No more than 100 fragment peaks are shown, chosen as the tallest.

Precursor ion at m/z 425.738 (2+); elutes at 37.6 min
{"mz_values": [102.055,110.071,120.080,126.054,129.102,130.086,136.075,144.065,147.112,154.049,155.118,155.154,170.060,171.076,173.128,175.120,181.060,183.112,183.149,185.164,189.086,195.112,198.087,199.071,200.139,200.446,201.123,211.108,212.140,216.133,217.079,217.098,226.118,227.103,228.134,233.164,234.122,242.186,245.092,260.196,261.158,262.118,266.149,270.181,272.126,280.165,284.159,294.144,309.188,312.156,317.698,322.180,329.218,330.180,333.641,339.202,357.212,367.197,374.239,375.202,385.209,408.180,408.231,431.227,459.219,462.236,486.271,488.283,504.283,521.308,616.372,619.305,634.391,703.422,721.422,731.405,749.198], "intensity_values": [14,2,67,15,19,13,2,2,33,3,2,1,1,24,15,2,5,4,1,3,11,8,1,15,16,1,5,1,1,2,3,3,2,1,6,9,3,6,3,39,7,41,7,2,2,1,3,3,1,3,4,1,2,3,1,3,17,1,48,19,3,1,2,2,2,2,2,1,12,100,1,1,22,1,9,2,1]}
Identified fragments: a1 = 102.055, immonium F = 120.080, y1-18 = 129.102, y1-17 = 130.086, y1 = 147.112, int(SL-28) = 173.128, int(SL-18) = 183.112, a2 = 189.086, b2-18 = 199.071, int(NL-28) = 200.139, int(SL) = 201.123, b2 = 217.079, int(NL) = 228.134, int(FN-28) = 234.122, y2-18 = 242.186, y2 = 260.196, y4^2 = 261.158, int(FN) = 262.118, y5-17^2 = 309.188, b3-18 = 312.156, y5^2 = 317.698, y3-17 = 357.212, y3 = 374.239, int(LFN) = 375.202, b4-18 = 459.219, int(SLFN) = 462.236, int(LFNL) = 488.283, y4-17 = 504.283, y4 = 521.308, y5 = 634.391, y6 = 721.422
Top hit: ESLFNLK 99%
Modified residues: none
Formula: C39H63N9O12
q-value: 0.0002
Measured neutral mass: 849.461 Da
Residues the ladder does not order: none

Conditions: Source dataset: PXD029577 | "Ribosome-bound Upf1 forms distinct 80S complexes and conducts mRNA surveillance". Taxonomy: Saccharomyces cerevisiae. Sample details: method: Orbitrap Fusion Lumos, C-terminal FLAG tag dataset. Proteolysis: trypsin.